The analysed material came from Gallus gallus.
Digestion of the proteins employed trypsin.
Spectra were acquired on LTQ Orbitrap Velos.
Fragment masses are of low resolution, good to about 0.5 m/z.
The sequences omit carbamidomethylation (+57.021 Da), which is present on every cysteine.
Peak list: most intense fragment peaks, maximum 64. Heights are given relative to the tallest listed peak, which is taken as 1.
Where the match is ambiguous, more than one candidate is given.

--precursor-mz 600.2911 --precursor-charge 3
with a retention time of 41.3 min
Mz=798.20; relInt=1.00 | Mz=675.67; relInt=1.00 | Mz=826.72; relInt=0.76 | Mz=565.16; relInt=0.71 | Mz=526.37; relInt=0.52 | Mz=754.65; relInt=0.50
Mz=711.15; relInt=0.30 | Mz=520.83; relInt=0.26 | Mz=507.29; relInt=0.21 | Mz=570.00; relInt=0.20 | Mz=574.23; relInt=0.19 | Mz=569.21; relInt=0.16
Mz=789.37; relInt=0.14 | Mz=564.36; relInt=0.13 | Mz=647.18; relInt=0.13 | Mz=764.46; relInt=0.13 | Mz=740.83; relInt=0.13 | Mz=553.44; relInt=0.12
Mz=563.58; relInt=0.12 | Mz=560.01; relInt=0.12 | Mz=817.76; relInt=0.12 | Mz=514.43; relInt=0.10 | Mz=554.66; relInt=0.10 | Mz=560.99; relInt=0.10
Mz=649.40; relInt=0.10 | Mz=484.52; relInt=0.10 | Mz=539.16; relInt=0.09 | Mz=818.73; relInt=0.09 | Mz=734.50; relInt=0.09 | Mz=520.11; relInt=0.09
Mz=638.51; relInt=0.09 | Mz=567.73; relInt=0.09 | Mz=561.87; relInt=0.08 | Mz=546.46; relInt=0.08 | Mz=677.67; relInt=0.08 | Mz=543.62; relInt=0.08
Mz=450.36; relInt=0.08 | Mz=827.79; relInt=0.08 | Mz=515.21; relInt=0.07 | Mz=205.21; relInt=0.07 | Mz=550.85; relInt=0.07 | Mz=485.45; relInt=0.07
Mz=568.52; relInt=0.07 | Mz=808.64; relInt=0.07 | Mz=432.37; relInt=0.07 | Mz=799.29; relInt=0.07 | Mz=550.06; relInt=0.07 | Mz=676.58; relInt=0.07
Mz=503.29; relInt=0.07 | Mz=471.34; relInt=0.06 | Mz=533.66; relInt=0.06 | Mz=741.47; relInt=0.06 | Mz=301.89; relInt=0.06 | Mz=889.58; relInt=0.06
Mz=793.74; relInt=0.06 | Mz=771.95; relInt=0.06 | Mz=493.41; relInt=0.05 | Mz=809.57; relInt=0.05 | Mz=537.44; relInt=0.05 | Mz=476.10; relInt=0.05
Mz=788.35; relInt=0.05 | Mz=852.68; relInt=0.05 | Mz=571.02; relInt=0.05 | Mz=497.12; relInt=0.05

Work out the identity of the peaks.
649.40 -> y7; 764.46 -> y8 +D; 711.15 -> y14²⁺; 754.65 -> y15²⁺ +S; 798.20 -> y16²⁺ +S; 826.72 -> y17²⁺ +G; 205.21 -> b2 +FG; 507.29 -> y5 or b6; 647.18 -> y12²⁺ or b13²⁺; 675.67 -> y13²⁺ or b14²⁺

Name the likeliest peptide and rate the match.
FGSSAGLWTKDAAGSSEK, probability 99%

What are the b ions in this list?
b2.

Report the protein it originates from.
Olfactomedin-like protein 3 (OLFML3, Q25C36), residues 149 to 166.